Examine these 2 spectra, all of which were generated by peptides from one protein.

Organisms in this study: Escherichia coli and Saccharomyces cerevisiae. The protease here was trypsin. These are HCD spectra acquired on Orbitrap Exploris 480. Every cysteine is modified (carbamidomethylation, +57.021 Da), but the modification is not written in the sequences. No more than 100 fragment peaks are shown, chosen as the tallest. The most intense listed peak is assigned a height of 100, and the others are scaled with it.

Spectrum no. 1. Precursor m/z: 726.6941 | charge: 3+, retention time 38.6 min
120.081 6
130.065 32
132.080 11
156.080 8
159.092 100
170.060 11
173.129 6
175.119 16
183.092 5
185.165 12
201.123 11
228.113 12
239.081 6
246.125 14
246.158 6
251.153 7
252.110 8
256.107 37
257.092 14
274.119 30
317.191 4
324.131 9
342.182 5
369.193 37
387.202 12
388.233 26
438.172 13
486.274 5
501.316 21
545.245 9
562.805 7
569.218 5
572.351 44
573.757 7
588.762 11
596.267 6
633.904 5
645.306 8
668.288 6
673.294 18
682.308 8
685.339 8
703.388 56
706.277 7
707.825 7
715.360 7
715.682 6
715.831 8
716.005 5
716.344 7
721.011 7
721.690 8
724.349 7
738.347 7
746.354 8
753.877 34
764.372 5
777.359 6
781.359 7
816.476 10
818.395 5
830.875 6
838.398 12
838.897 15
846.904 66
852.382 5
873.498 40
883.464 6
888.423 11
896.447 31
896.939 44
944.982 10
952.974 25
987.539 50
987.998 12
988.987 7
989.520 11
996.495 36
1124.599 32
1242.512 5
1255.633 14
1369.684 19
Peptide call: WSLVGEHNMHNGLMAIAAAR
Confidence in the match: high, 99%
Close rivals: none
Annotation: 175.119 = y1; 246.158 = y2; 317.191 = y3; 388.233 = y4; 501.316 = y5; 572.351 = y6; 703.388 = y7; 816.476 = y8; 873.498 = y9; 987.539 = y10; 1124.599 = y11; 562.805 = y11^2; 1255.633 = y12; 1369.684 = y13; 685.339 = y13^2; 753.877 = y14^2; 818.395 = y15^2; 846.904 = y16^2; 896.447 = y17^2; 952.974 = y18^2; 996.495 = y19^2; 274.119 = b2; 387.202 = b3; 486.274 = b4; 596.267 = b10^2; 738.347 = b13^2; 838.398 = y16-17^2; 987.998 = y19-17^2; 256.107 = b2-18; 369.193 = b3-18; 673.294 = b12-17^2; 830.875 = b15-17^2; 246.125 = a2; 721.011 = parent-17^3; 173.129 = SL-28 internal; 201.123 = SL internal; 252.110 = HN internal; 324.131 = GEH internal; 438.172 = GEHN internal; 159.092 = imm(W); 838.897 = y16-17^2 M+1

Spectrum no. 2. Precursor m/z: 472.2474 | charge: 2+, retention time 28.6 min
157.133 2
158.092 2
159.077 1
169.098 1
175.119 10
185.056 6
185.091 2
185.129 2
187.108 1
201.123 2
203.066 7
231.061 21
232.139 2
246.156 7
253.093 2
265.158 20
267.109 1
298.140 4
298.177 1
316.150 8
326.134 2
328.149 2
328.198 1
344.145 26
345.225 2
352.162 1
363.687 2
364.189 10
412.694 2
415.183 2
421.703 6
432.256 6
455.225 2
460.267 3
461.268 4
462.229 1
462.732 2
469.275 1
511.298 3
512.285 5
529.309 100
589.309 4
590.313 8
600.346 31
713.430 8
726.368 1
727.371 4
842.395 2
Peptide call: DDLAPSLGR
Confidence in the match: high, 99%
Close rivals: none
Annotation: 175.119 = y1; 232.139 = y2; 345.225 = y3; 432.256 = y4; 529.309 = y5; 265.158 = y5^2; 600.346 = y6; 713.430 = y7; 231.061 = b2; 344.145 = b3; 415.183 = b4; 158.092 = y1-17; 328.198 = y3-17; 511.298 = y5-18; 512.285 = y5-17; 326.134 = b3-18; 203.066 = a2; 316.150 = a3; 157.133 = LA-28 internal; 169.098 = AP internal; 185.091 = PS internal; 185.129 = LA internal; 201.123 = SL internal; 298.177 = PSL internal

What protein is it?
UDP-N-acetylmuramate--L-alanyl-gamma-D-glutamyl-meso-2,6-diaminoheptandioate ligase (mpl, P37773, Escherichia coli).

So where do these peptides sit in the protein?
WSLVGEHNMHNGLMAIAAAR (273-292), DDLAPSLGR (372-380).

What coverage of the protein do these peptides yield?
29/457 residues (6%).